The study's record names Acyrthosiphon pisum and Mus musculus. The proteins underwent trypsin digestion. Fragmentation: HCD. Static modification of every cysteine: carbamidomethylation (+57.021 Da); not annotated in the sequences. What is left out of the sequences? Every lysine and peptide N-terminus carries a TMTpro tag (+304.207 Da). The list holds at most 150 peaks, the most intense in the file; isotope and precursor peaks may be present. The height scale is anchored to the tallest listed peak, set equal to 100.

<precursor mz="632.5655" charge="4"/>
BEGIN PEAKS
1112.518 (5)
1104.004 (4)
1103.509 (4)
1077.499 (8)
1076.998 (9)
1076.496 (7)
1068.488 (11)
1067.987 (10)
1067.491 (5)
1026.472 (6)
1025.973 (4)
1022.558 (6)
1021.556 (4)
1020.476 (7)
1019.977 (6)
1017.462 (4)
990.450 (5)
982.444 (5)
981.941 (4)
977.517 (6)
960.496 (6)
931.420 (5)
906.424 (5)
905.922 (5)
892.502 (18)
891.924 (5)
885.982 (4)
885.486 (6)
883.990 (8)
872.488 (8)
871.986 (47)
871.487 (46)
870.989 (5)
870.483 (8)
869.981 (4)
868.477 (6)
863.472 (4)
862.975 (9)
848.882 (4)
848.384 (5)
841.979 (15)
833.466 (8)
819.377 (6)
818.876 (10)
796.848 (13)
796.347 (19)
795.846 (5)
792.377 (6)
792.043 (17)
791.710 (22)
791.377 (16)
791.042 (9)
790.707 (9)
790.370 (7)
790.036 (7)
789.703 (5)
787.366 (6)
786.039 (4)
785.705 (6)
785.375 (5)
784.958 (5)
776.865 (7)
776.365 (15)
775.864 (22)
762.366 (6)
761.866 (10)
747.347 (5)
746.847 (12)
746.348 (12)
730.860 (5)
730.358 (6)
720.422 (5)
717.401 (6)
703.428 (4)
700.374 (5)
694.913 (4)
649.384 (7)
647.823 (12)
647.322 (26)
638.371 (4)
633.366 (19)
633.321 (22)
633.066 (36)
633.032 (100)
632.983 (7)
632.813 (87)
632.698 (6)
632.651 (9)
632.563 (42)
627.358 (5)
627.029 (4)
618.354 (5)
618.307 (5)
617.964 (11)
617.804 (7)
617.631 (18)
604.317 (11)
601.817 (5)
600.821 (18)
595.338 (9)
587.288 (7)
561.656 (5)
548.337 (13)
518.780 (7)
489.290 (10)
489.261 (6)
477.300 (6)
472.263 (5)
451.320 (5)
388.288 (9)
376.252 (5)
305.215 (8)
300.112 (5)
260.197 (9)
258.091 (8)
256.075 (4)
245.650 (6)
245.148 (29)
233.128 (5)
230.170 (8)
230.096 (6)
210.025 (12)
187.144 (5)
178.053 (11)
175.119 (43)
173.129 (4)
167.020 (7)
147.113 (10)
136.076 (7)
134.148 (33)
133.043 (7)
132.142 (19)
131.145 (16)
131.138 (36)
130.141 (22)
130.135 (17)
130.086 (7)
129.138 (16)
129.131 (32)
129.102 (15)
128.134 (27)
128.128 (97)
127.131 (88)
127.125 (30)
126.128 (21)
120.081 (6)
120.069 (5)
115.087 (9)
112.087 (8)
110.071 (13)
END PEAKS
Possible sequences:
1) ATATACRPCPCPYIDASRR, probability 0.99
Modified residues: only the fixed ones; Molecular formula: C98[13C]7H172N32[15N]2O32S3; Monoisotopic mass: 2526.2215 Da; Matched intensity: 57%; Cleavages seen: 12 of 18; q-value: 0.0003; Protein: Basement membrane-specific heparan sulfate proteoglycan core protein (Hspg2, Q05793); Residues whose order the peaks leave open: C6-R7, P8-C9, P10-C11, P12-Y13, A16-R18
Peak identities: 112.087 Imm-R-NH3, 126.128 reporter, 127.125 reporter, 127.131 reporter, 128.128 reporter, 128.134 reporter, 129.131 reporter, 129.138 reporter, 130.135 reporter, 130.141 reporter, 131.138 reporter, 131.145 reporter, 132.142 reporter, 133.043 Imm-C(cam), 134.148 reporter, 136.076 Imm-Y, 175.119 y(1), 245.148 y(4)^2, 245.650 y(4)^2 isotope, 305.215 tag ion, 376.252 b(1), 472.263 y(4)-NH3, 477.300 b(2), 489.261 y(8)^2, 489.290 y(4), 518.780 b(7)^2, 548.337 b(3), 587.288 y(5)-NH3, 604.317 y(5), 617.804 y(10)^2, 618.307 y(10)^2 isotope, 632.563 p^4, 632.813 p^4 isotope, 633.066 p^4 2nd isotope, 633.321 p^4 3rd isotope, 647.322 b(9)^2, 647.823 b(9)^2 isotope, 649.384 b(4), 700.374 y(6)-NH3, 717.401 y(6), 720.422 b(5), 746.348 y(12)^2, 746.847 y(12)^2 isotope, 747.347 y(12)^2 2nd isotope, 775.864 b(11)^2, 776.365 b(11)^2 isotope, 776.865 b(11)^2 2nd isotope, 905.922 b(13)^2, 906.424 b(13)^2 isotope, 931.420 y(15)-NH3^2, 960.496 y(8)-NH3, 977.517 y(8), 981.941 y(16)-NH3^2, 982.444 y(16)-NH3^2 isotope, 990.450 y(16)^2, 1017.462 y(17)-NH3^2, 1019.977 b(15)^2, 1020.476 b(15)^2 isotope, 1025.973 y(17)^2, 1026.472 y(17)^2 isotope, 1067.491 y(18)-H2O^2, 1067.987 y(18)-NH3^2, 1068.488 y(18)-NH3^2 isotope, 1076.496 y(18)^2, 1076.998 y(18)^2 isotope, 1077.499 y(18)^2 2nd isotope